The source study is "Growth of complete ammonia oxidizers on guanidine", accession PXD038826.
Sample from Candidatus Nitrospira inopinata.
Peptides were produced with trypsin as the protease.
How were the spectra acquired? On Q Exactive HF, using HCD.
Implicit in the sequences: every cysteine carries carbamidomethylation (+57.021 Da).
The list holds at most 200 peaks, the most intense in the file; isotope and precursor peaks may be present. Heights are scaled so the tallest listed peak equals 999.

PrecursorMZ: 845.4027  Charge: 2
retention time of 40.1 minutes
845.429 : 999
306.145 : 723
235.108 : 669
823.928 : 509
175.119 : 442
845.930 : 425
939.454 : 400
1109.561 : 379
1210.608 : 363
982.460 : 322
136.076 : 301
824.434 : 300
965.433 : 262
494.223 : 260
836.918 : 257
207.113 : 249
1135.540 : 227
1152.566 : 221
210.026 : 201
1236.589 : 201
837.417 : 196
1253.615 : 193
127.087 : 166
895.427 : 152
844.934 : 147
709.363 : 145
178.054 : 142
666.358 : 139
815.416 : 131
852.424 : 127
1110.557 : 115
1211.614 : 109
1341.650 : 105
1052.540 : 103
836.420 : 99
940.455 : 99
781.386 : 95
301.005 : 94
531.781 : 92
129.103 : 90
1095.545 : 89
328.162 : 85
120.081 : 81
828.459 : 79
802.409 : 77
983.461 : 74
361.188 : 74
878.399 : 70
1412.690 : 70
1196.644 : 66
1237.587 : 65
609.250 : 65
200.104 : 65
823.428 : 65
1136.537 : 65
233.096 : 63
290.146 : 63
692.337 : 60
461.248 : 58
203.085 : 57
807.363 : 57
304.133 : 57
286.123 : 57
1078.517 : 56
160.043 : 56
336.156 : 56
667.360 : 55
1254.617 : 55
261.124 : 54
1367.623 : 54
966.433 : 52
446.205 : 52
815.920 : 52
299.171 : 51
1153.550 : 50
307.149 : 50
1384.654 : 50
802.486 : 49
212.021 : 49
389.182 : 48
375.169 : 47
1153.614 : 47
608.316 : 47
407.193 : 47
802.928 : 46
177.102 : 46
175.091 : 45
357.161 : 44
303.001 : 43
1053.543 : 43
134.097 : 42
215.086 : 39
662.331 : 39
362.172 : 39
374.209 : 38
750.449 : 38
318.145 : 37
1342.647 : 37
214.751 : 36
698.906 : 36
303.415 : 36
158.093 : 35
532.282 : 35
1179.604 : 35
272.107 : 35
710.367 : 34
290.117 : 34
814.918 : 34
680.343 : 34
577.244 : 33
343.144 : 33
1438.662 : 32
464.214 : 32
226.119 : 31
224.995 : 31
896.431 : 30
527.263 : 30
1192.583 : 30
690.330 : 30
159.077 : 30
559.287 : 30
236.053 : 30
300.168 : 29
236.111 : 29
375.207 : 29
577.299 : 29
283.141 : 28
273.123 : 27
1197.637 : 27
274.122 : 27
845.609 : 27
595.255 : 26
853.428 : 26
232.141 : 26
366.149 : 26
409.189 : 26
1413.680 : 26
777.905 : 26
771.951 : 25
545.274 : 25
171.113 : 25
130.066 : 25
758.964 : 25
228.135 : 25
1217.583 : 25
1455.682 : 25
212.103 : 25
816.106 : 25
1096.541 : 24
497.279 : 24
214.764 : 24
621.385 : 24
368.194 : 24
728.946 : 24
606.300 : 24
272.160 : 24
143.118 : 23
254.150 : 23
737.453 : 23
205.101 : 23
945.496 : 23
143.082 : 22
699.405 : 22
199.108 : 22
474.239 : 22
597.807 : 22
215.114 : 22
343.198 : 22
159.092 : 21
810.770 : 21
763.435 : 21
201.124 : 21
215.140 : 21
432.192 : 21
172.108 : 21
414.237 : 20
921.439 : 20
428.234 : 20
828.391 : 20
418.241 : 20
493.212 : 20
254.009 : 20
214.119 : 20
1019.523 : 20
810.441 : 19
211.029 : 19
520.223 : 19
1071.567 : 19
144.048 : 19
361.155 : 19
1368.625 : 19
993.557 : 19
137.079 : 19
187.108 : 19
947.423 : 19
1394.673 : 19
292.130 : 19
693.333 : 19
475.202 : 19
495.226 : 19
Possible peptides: {"YAAMTGLSADTFK(carb)DR": "90%"}
Elemental formula: C72H112N20O25S
Error: +4.7 ppm
Backbone bonds with an ion: 12 of 14
Taxon: Candidatus Nitrospira
Measured neutral mass: 1688.791 Da
Order taken from the database: Y1-A2, A9-D10
Explained peaks: 175.119: y1 +R | 290.146: y2 +D | 461.248: y3 +K(carb) | 608.316: y4 +F | 709.363: y5 +T | 895.427: y7 +AD | 982.460: y8 +S | 1095.545: y9 +L | 1152.566: y10 +G | 1253.615: y11 +T | 1384.654: y12 +M | 1455.682: y13 +A | 235.108: b2 +YA | 306.145: b3 +A | 595.255: b6 +MTG | 158.093: y1-NH3 | 273.123: y2-NH3 | 692.337: y5-NH3 | 807.363: y6-NH3 | 878.399: y7-NH3 | 965.433: y8-NH3 | 1078.517: y9-NH3 | 1135.540: y10-NH3 | 1236.589: y11-NH3 | 1367.623: y12-NH3 | 1438.662: y13-NH3 | 520.223: b5-H2O | 577.244: b6-H2O | 690.330: b7-H2O | 207.113: a2 | 143.082: int AA | 143.118: int GL-CO | 159.077: int TG | 171.113: int GL | 175.091: int AM-CO | 201.124: int LS | 203.085: int AM | 205.101: int MT-CO | 215.086: int MT-H2O | 233.096: int MT | 254.150: int TGL-H2O | 272.107: int MTG-H2O | 272.160: int TGL | 274.122: int AAM | 286.123: int AMT-H2O | 290.117: int MTG | 304.133: int AMT | 361.155: int AMTG | 375.169: int AAMT | 120.081: imm(F) | 136.076: imm(Y) | 137.079: imm(Y) M+1 | 236.111: b2 M+1 | 307.149: b3 M+1 | 710.367: y5 M+1 | 896.431: y7 M+1 | 966.433: y8-NH3 M+1 | 983.461: y8 M+1 | 1096.541: y9 M+1 | 1136.537: y10-NH3 M+1 | 1237.587: y11-NH3 M+1 | 1254.617: y11 M+1 | 1368.625: y12-NH3 M+1